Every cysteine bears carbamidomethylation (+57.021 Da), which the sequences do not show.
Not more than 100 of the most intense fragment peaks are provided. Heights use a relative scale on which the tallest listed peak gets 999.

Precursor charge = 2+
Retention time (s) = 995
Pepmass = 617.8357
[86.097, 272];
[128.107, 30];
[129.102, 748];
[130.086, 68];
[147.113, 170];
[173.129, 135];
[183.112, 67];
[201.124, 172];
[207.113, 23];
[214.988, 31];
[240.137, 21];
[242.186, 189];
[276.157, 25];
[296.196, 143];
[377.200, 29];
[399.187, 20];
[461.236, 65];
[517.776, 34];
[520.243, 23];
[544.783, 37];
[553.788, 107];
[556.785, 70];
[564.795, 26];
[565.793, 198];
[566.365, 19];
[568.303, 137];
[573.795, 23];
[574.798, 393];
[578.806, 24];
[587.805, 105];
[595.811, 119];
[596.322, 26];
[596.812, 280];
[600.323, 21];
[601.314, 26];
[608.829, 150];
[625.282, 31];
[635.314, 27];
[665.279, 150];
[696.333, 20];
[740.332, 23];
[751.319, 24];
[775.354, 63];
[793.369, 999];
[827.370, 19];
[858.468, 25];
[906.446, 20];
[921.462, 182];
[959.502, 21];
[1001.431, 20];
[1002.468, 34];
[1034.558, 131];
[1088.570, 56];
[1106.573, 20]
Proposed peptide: VTIKPAPETEK plus a sodium ion in place of a proton (+21.982 Da), site not determined - 90%
Protein match: Complement C3 (C3, P01024)
Peak labels:
ion	m/z
y(1)+	147.113
y(2)+	276.157
y(3)+	377.200
y(5)+	625.282
y(7)+	793.369
y(8)+	921.462
y(8)++	461.236
y(9)+	1034.558
y(9)++	517.776
y(10)++	568.303
b(2)+	201.124
b(8)+	858.468
b(9)+	959.502
b(10)+	1088.570
b(10)++	544.783
y(1)-H2O+	129.102
y(1)-NH3+	130.086
y(7)-H2O+	775.354
b(2)-H2O+	183.112
b(3)-H2O+	296.196
a(2)+	173.129
precursor-H2O++	608.829
int. IK	242.186
Imm-L/I	86.097

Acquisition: Source organism: Homo sapiens. Experimental condition: material: depleted plasma; treatment: adalimumab; clinical group: axial spondyloarthritis, non-responder. Digestion: trypsin. The mass spectrometer was Q Exactive HF.